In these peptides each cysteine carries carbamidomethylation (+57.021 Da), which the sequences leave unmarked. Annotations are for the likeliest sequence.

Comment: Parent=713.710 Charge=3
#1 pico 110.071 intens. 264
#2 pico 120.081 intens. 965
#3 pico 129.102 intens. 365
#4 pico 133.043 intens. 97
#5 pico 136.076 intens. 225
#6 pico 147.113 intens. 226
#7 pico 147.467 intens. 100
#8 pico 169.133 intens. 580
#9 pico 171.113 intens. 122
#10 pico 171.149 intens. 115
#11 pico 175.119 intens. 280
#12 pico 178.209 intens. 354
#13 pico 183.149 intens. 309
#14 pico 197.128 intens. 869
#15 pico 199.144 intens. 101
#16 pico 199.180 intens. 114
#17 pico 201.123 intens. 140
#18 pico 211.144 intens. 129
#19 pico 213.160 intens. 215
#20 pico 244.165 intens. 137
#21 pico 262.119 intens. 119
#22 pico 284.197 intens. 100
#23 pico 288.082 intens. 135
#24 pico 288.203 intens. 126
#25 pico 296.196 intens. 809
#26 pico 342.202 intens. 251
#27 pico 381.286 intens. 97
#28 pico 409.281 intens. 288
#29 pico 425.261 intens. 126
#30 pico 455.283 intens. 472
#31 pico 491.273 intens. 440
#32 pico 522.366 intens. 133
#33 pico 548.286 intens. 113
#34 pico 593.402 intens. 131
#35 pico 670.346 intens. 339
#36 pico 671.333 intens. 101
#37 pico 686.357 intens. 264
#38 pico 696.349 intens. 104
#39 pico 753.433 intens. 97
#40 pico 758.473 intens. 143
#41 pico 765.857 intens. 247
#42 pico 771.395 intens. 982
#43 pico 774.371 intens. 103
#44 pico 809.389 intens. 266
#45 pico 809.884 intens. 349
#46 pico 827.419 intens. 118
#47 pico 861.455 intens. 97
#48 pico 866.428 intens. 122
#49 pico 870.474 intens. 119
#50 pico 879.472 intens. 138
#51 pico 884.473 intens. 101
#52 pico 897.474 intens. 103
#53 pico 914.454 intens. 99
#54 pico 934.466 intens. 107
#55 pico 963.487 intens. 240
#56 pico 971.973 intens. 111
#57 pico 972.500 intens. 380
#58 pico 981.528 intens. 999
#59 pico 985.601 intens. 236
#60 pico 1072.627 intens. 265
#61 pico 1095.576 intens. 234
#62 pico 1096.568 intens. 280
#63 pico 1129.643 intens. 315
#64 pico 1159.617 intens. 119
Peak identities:
| m/z | ion |
|---|---|
| 175.119 | y1 |
| 288.203 | y2 |
| 425.261 | y3 |
| 670.346 | y5 |
| 771.395 | y6 |
| 884.473 | y7 |
| 981.528 | y8 |
| 491.273 | y8(2+) |
| 1095.576 | y9 |
| 548.286 | y9(2+) |
| 809.389 | y14(2+) |
| 197.128 | b2 |
| 296.196 | b3 |
| 409.281 | b4 |
| 522.366 | b5 |
| 593.402 | b6 |
| 753.433 | b7 |
| 897.474 | b9 |
| 879.472 | b9-H2O |
| 169.133 | a2 |
| 381.286 | a4 |
| 171.149 | int(VV-CO) |
| 183.149 | int(PI-CO) |
| 199.144 | int(VV) |
| 211.144 | int(PI) |
| 213.160 | int(VL) |
| 262.119 | int(FN) |
| 110.071 | imm. H |
| 120.081 | imm. F |
| 133.043 | imm. C(cam) |
| 809.884 | y14(2+) isotope |
| 1096.568 | y9 isotope |
Putative peptide: PVVLLACGSFNPITNMHLR
Confidence in the match: firm
Theoretical neutral mass: 2138.1129 Da | Bond coverage: 15 of 18 | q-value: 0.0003 | Termini: one end was not made by the enzyme

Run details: The sample: run type: standard; material: synthetic tryptic peptide pool. Peptides were fragmented with HCD and the spectra were recorded on Orbitrap Fusion ETD. These are synthetic peptides, not a digest.